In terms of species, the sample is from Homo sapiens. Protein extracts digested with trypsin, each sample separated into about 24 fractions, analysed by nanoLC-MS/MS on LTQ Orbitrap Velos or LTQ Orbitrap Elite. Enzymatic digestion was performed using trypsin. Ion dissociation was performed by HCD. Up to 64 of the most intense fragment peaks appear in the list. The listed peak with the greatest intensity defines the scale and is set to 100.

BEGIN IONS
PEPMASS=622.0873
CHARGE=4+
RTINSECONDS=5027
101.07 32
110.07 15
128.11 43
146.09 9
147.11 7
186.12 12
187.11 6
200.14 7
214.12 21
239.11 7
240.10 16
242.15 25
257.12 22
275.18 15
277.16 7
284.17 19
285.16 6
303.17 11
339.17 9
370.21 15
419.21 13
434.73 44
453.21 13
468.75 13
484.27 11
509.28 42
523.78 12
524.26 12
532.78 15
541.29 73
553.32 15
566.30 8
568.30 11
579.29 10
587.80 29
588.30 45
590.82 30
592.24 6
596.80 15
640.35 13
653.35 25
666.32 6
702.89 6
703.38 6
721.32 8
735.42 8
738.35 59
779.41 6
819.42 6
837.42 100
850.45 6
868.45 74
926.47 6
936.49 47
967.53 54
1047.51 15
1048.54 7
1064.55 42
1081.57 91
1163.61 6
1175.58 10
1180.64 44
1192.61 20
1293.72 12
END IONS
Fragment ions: y1 = 147.11, y2 = 284.17, y4 = 509.28, y6 = 738.35, y7 = 837.42, y7(2+) = 419.21, y8 = 936.49, y8(2+) = 468.75, y9 = 1064.55, y9(2+) = 532.78, y10 = 1192.61, y10(2+) = 596.80, y11(2+) = 653.35, y12(2+) = 702.89, b2 = 303.17, b4 = 553.32, b4(2+) = 277.16, b5 = 640.35, b7 = 868.45, b7(2+) = 434.73, b8 = 967.53, b8(2+) = 484.27, b9 = 1081.57, b9(2+) = 541.29, b10 = 1180.64, b10(2+) = 590.82, b11 = 1293.72, y7-18 = 819.42, y9-17 = 1047.51, y9-18(2+) = 523.78, y9-17(2+) = 524.26, y10-17 = 1175.58, y10-18(2+) = 587.80, y10-17(2+) = 588.30, b2-18 = 285.16, b6-18 = 735.42, b7-18 = 850.45, b10-17 = 1163.61, a1 = 128.11, a2 = 275.18, int VN-28 = 186.12, int VN = 214.12, int IQ = 242.15, int QQ = 257.12, int IQQ = 370.21, int HSLD = 453.21, imm Q = 101.07, imm H = 110.07
Top hit: (ac)-IFIHSLDVNVIQQVVDNPQHK
Estimated confidence: high
Mods: acetylation on the N-terminus | Explained intensity: 91% | Bonds covered: 15 of 20 | Precursor neutral mass: 2484.320 Da